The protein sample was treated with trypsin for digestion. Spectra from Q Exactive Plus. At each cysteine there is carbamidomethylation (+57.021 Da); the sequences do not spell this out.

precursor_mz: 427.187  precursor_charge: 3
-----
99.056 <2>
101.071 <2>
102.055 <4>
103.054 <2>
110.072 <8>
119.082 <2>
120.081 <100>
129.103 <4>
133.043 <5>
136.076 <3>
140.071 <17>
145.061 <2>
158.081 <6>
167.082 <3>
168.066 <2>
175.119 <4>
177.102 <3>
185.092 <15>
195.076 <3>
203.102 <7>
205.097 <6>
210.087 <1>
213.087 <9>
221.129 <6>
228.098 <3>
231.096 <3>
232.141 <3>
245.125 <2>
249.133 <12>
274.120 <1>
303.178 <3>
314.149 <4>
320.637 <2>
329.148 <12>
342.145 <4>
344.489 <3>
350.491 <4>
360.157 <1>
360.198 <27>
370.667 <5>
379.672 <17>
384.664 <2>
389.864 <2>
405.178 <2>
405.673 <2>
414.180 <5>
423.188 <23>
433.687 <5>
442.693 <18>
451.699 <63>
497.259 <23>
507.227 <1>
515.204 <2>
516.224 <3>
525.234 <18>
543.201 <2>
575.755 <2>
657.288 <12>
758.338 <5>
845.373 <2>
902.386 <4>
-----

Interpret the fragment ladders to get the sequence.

The precursor ion (m/z 427.187, charge 3+) has a neutral mass of 1278.539 Da.

Reading from the C-terminal end, the y series starts at water plus a proton (19.018):
y1 175.119: +156.101 = R
y2 232.141: +57.022 = G
y3 303.178: +71.037 = A
y4 360.198: +57.020 = G
y5 497.259: +137.061 = H
y6 657.288: +160.029 = C(+57.02)
y7 758.338: +101.050 = T
y8 845.373: +87.035 = S
y9 902.386: +57.013 = G
From the final y ion to the whole peptide (MH+): 377.16 = a gap of unknown composition

That gives [377.16 Da]GSTCHGAGR; these steps do not settle the rest.

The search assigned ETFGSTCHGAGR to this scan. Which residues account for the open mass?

Gap 377.16 -> ETF (377.159)
The peptide's calculated mass is 1278.541 Da.

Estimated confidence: near certain
What each peak is: a1 (102.055) | immonium H (110.072) | immonium F (120.081) | immonium C(cam) (133.043) | GS internal (145.061) | y1 (175.119) | FG-CO internal (177.102) | a2 (203.102) | FG internal (205.097) | b2-H2O (213.087) | b2 (231.096) | y2 (232.141) | y5++ (249.133) | y3 (303.178) | y6-NH3++ (320.637) | y6++ (329.148) | y10+++ (350.491) | b3-H2O (360.157) | y4 (360.198) | y7-H2O++ (370.667) | y7++ (379.672) | y8-H2O++ (414.180) | y8++ (423.188) | y9-H2O++ (442.693) | y9++ (451.699) | y5 (497.259) | y10-H2O++ (516.224) | y10++ (525.234) | y11++ (575.755) | y6 (657.288) | y7 (758.338) | y8 (845.373) | y9 (902.386)